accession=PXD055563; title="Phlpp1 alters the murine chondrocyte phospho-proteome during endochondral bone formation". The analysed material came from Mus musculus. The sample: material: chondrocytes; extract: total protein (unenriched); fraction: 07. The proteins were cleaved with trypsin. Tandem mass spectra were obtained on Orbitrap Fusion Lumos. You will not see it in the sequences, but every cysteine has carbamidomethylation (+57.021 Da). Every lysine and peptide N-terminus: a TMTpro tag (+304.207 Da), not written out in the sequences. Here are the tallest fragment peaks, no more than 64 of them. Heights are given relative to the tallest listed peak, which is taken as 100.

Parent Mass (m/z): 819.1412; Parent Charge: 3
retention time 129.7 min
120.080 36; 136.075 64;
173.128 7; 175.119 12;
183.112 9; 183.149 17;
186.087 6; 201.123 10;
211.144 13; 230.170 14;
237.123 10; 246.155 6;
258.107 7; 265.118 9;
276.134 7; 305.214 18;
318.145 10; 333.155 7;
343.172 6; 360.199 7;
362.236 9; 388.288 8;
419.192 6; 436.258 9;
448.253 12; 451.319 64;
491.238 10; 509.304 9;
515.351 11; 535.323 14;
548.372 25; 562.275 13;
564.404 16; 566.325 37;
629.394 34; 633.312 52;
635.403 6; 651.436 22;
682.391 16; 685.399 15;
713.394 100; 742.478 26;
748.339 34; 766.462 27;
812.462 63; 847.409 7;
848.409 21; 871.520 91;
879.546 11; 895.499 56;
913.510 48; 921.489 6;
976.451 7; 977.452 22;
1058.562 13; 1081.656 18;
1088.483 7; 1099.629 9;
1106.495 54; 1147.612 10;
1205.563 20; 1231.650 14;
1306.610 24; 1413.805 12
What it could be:
* PINLEPIFQGYIDSLK (confidence 99%)
Mods: only the fixed ones
Molecular formula: C103[13C]14H185N21[15N]4O31
Calculated monoisotopic mass: 2454.4019 Da
Cleavages seen: 12 of 15
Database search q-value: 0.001
From protein: Keratin, type II cytoskeletal 2 epidermal (KRT2, P35908)
Location: 222-237
Peak identities:
451.319,y1 +K
564.404,y2 +L
651.436,y3 +S
766.462,y4 +D
879.546,y5 +I
1099.629,y7 +GY
515.351,b2 +PI
629.394,b3 +N
742.478,b4 +L
871.520,b5 +E
1081.656,b7 +PI
1413.805,b10 +FQG
333.155,int. FQG
120.080,F immonium
136.075,Y immonium
305.214,cleaved tag